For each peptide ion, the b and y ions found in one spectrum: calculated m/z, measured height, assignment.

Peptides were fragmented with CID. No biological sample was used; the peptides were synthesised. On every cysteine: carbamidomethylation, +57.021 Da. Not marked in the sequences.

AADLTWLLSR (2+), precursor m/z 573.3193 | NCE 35
175.119 [53](y1) 258.108 [224](b3) 262.151 [671](y2) 371.193 [192](b4) 375.235 [552](y3)
388.227 [11](y6++) 444.769 [57](y7++) 472.240 [429](b5) 488.319 [524](y4) 502.282 [68](y8++)
537.801 [21](y9++) 658.320 [221](b6) 674.398 [999](y5) 771.404 [372](b7) 775.446 [879](y6)
884.488 [744](b8) 888.530 [124](y7) 971.520 [144](b9) 1003.557 [248](y8) 1074.594 [3](y9)

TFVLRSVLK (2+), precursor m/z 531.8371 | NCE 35
249.123 [313](b2) 260.197 [134](y2) 309.192 [1](b5++) 348.192 [73](b3) 352.708 [14](b6++)
358.245 [18](y6++) 359.265 [11](y3) 402.242 [26](b7++) 407.779 [345](y7++) 446.297 [77](y4)
458.784 [16](b8++) 461.276 [26](b4) 481.313 [105](y8++) 602.398 [149](y5) 617.377 [92](b5)
704.409 [56](b6) 715.482 [340](y6) 803.477 [478](b7) 814.551 [665](y7) 916.561 [999](b8)
961.619 [7](y8)

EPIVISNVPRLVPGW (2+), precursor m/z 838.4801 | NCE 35
262.119 [31](y2) 340.187 [4](b3) 359.171 [598](y3) 439.255 [19](b4) 458.240 [29](y4)
462.277 [1](y8++) 519.298 [1](y9++) 552.339 [26](b5) 553.322 [6](b10++) 571.324 [1](y5)
609.864 [54](b11++) 619.356 [1](y11++) 639.371 [14](b6) 659.398 [80](b12++) 668.890 [2](y12++)
707.924 [24](b13++) 725.432 [2](y13++) 727.425 [13](y6) 736.435 [21](b14++) 753.414 [14](b7)
773.959 [4](y14++) 824.478 [255](y7) 852.483 [42](b8) 923.546 [45](y8) 949.535 [4](b9)
1037.589 [46](y9) 1105.636 [7](b10) 1124.621 [157](y10) 1218.720 [31](b11) 1237.705 [93](y11)
1317.789 [999](b12) 1336.774 [28](y12) 1449.858 [3](y13) 1471.863 [2](b14)

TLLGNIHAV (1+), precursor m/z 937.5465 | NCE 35
326.182 [155](y3) 385.245 [4](b4) 439.266 [34](y4) 499.287 [33](b5) 553.309 [38](y5)
610.331 [76](y6) 612.372 [82](b6) 723.415 [259](y7) 749.430 [410](b7) 820.468 [999](b8)

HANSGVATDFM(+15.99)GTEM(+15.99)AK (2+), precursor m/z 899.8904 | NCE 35
323.146 [9](b3) 365.185 [61](y3) 369.680 [70](b8++) 410.178 [128](b4) 427.194 [36](b9++)
467.200 [139](b5) 494.228 [58](y4) 500.728 [64](b10++) 566.268 [755](b6) 574.245 [65](b11++)
595.276 [101](y5) 602.756 [36](b12++) 617.260 [10](y11++) 637.305 [496](b7) 652.297 [250](y6)
653.280 [89](b13++) 666.794 [22](y12++) 695.305 [99](y13++) 738.353 [399](b8) 791.319 [82](b15++)
799.332 [444](y7) 826.838 [349](b16++) 831.361 [133](y16++) 853.380 [999](b9) 946.401 [931](y8)
1000.448 [213](b10) 1061.428 [335](y9) 1147.484 [300](b11) 1162.475 [515](y10) 1204.505 [78](b12)
1233.513 [740](y11) 1305.553 [40](b13) 1332.581 [137](y12) 1389.603 [250](y13) 1434.595 [174](b14)
1476.635 [245](y14) 1581.631 [26](b15) 1590.677 [660](y15) 1652.668 [44](b16) 1661.715 [78](y16)

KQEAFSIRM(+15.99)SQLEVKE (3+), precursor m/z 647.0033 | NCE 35
188.116 [1](y3++) 229.124 [10](b4++) 257.161 [10](b2) 276.155 [91](y2) 346.174 [1](b6++)
373.208 [9](y6++) 375.224 [116](y3) 386.203 [8](b3) 416.724 [7](y7++) 457.241 [16](b4)
480.767 [17](b8++) 490.242 [16](y8++) 504.266 [50](y4) 554.284 [42](b9++) 568.292 [14](y9++)
597.800 [134](b10++) 604.309 [137](b5) 617.350 [26](y5) 624.834 [59](y10++) 661.830 [53](b11++)
668.350 [48](y11++) 691.341 [8](b6) 718.372 [99](b12++) 741.885 [78](y12++) 745.409 [45](y6)
777.403 [87](y13++) 782.893 [577](b13++) 804.425 [21](b7) 832.427 [869](b14++) 832.441 [869](y7)
841.925 [184](y14++) 896.475 [364](b15++) 905.954 [999](y15++) 960.526 [4](b8) 979.477 [9](y8)
1107.562 [3](b9) 1135.578 [2](y9) 1194.594 [2](b10) 1322.652 [1](b11) 1335.694 [3](y11)
1553.799 [1](y13)

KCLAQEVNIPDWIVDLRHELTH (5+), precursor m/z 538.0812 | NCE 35
156.077 [2](y1) 237.131 [8](b4++) 250.129 [1](y4++) 257.124 [3](y2) 264.809 [1](y6+++)
289.133 [4](b2) 301.160 [69](b5++) 302.503 [13](y7+++) 340.846 [1](y8+++) 365.681 [92](b6++)
370.208 [5](y3) 373.868 [4](y9+++) 396.709 [2](y6++) 402.217 [102](b3) 411.563 [15](y10+++)
472.237 [25](b8++) 473.254 [106](b4) 473.589 [106](y11+++) 499.251 [3](y4) 510.765 [26](y8++)
511.932 [18](y12+++) 528.779 [44](b9++) 560.299 [53](y9++) 577.305 [1](b10++) 601.313 [50](b5)
616.841 [23](y10++) 619.992 [348](y15+++) 634.819 [3](b11++) 636.310 [8](y5) 684.363 [19](b17+++)
696.029 [62](y17+++) 709.881 [29](y11++) 727.858 [46](b12++) 730.049 [194](b18+++) 730.355 [194](b6)
738.715 [12](y18+++) 762.394 [1](y19+++) 767.394 [25](y12++) 773.063 [1](b19+++) 784.401 [2](b13++)
792.411 [1](y6) 810.758 [1](b20+++) 815.920 [999](y13++) 829.424 [10](b7) 833.935 [1](b14++)
844.441 [1](b21+++) 853.432 [1](y21+++) 872.462 [21](y14++) 891.448 [2](b15++) 905.495 [2](y7)
929.484 [30](y15++) 943.467 [9](b8) 979.018 [1](y16++) 1020.522 [1](y8) 1043.539 [1](y17++)
1056.551 [3](b9) 1119.591 [1](y9)

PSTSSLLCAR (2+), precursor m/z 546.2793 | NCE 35
175.119 [44](y1) 185.092 [157](b2) 246.156 [99](y2) 286.140 [99](b3) 360.197 [178](y6++)
373.172 [114](b4) 403.713 [24](y7++) 406.187 [605](y3) 454.237 [35](y8++) 460.204 [131](b5)
497.753 [49](y9++) 519.271 [999](y4) 573.288 [130](b6) 632.355 [445](y5) 686.372 [173](b7)
719.387 [819](y6) 806.419 [547](y7) 846.403 [74](b8) 907.467 [833](y8) 917.440 [61](b9)
994.499 [318](y9)

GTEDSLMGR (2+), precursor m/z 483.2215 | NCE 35
159.076 [191](b2) 175.119 [82](y1) 232.140 [728](y2) 238.636 [8](y4++) 288.119 [95](b3)
363.181 [999](y3) 403.146 [294](b4) 404.187 [502](y7++) 454.711 [103](y8++) 476.265 [645](y4)
490.178 [147](b5) 563.297 [381](y5) 603.262 [429](b6) 678.324 [771](y6) 734.303 [424](b7)
791.324 [57](b8) 807.367 [711](y7)

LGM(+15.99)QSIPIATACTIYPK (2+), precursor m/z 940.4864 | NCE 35
318.148 [6](b3) 407.229 [33](y3) 446.207 [18](b4) 477.242 [1](y8++) 512.760 [1](y9++)
520.313 [5](y4) 533.239 [14](b5) 569.302 [2](y10++) 621.361 [6](y5) 646.323 [116](b6)
674.371 [1](y12++) 717.887 [1](y13++) 743.376 [3](b7) 781.391 [18](y6) 852.428 [23](y7)
855.434 [11](y15++) 856.460 [32](b8) 927.497 [14](b9) 953.476 [31](y8) 1024.513 [76](y9)
1028.544 [9](b10) 1099.582 [5](b11) 1137.597 [6](y10) 1234.650 [999](y11) 1259.612 [3](b12)
1347.734 [47](y12) 1360.660 [6](b13) 1434.766 [27](y13) 1473.744 [23](b14) 1562.825 [9](y14)
1636.807 [33](b15) 1709.860 [1](y15) 1733.860 [3](b16)